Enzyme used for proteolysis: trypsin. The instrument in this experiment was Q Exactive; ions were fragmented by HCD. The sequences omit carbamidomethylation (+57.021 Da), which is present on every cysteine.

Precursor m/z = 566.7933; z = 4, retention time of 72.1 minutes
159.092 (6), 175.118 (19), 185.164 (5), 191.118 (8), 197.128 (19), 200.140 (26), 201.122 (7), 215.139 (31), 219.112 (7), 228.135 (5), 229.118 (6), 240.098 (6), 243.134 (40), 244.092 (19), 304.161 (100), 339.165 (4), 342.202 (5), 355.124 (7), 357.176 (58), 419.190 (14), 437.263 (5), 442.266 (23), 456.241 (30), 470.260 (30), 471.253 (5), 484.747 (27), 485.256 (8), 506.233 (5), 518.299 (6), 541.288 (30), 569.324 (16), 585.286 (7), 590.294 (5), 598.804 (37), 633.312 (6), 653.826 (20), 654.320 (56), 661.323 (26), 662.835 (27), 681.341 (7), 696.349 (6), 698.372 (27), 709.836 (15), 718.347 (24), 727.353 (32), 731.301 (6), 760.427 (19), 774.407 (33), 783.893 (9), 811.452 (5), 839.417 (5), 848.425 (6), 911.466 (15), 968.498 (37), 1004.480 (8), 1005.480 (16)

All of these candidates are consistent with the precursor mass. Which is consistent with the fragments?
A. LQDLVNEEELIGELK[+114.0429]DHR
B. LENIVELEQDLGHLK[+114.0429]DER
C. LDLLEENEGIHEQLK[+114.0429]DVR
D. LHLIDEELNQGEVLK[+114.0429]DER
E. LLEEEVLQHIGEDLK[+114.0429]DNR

LENIVELEQDLGHLK[+114.0429]DER (B).

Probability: 99%
Ions assigned:
175.118,y1
200.140,NI-CO internal
201.122,VE-CO internal
215.139,a2
228.135,NI internal
229.118,VE internal
243.134,b2
244.092,EN internal
304.161,y2
339.165,b3-H2O
342.202,IVE internal
357.176,b3
419.190,y3
442.266,a4
456.241,y6^2
470.260,b4
471.253,LK[+114.0429]D internal
484.747,y7^2
541.288,y8^2
569.324,b5
590.294,y9-NH3^2
598.804,y9^2
653.826,y10-H2O^2
654.320,y10-NH3^2
661.323,y4
662.835,y10^2
681.341,b6-NH3
698.372,b6
718.347,y11-H2O^2
727.353,y11^2
774.407,y5
783.893,y12^2
811.452,b7
839.417,y13-H2O^2
848.425,y13^2
911.466,y6
968.498,y7